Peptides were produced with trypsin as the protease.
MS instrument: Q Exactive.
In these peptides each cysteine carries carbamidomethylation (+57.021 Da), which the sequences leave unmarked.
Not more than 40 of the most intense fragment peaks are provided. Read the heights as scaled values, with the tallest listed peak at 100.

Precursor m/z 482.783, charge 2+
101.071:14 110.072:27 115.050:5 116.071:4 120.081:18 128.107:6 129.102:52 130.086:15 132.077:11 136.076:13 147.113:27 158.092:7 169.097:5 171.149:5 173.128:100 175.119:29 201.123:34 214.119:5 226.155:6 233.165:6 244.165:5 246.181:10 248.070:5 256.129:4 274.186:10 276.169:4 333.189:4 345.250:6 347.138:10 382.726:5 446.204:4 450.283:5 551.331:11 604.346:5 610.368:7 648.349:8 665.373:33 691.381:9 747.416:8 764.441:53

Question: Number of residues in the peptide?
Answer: The peptide has 8 residues.

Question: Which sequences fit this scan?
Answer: TVVNTFKR
Estimated probability: 99%

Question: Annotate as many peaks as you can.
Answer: F immonium at 120.081 | y(1)-17 at 158.092 | a(2) at 173.128 | y(1) at 175.119 | b(2) at 201.123 | int. VN at 214.119 | y(4)^2 at 276.169 | y(5)^2 at 333.189 | y(6)^2 at 382.726 | y(3) at 450.283 | y(4) at 551.331 | y(5)-17 at 648.349 | y(5) at 665.373 | y(6)-17 at 747.416 | y(6) at 764.441

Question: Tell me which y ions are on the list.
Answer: y1, y3, y4, y5 and y6.

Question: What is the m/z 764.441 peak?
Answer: What appears at m/z 764.441 is y(6), namely the last 6 residues (VNTFKR), charge 1+.